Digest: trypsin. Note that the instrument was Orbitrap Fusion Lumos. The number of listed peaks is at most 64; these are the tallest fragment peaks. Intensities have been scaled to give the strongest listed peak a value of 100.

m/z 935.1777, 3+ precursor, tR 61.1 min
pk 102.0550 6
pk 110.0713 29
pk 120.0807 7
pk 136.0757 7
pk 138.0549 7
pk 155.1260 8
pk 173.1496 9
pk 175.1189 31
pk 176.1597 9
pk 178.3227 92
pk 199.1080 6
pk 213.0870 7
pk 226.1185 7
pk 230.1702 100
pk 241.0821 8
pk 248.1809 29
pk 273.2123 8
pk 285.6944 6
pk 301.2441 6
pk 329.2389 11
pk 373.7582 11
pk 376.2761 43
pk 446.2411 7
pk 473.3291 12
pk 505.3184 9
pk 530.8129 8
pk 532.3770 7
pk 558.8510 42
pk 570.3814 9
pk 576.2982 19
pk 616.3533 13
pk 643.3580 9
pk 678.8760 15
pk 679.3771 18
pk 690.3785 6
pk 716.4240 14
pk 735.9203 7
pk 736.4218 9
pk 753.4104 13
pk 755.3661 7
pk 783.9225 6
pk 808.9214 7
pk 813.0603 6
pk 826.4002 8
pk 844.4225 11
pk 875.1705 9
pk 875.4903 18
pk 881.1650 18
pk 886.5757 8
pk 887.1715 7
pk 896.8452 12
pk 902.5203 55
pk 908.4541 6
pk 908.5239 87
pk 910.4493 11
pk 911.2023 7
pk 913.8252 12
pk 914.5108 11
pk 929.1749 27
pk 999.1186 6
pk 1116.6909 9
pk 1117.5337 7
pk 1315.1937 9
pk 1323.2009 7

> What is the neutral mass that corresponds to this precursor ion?
With 1.00728 as the proton mass, (m/z − 1.00728) × 3 = 2802.511 Da.

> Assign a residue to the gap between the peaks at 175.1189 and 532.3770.
The distance between the peaks is 357.2581, which fits the residue mass of lysine (K) with a TMT 6/10/11-plex tag, 357.2579.

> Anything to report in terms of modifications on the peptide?
Yes. Modification(s): a TMT 6/10/11-plex tag on the N-terminus, a TMT 6/10/11-plex tag on K2, phosphorylation on Y5 and a TMT 6/10/11-plex tag on K16.

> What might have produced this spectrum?
- (tmt)-VK(tmt)NAY(ph)EESLDQLETLK(tmt)R: 0.99

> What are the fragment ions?
102.0550 (imm E) | 136.0757 (imm Y) | 175.1189 (y1+) | 230.1702 (tag ion) | 301.2441 (a1+) | 329.2389 (b1+) | 373.7582 (y4++) | 532.3770 (y2+) | 558.8510 (y7++) | 716.4240 (y10++) | 844.4225 (b10++) | 902.5203 (p-H3PO4+++) | 908.4541 (b11++) | 929.1749 (p-H2O+++) | 1116.6909 (y7+)

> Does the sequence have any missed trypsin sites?
The chain stayed uncut after K2 and K16, which makes 2.

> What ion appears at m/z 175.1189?
The signal at m/z 175.1189 is annotated y1+: the last residue (R), charge 1+.

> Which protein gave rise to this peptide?
Myosin-4 (Myh4, Q5SX39), residues 1488 to 1504.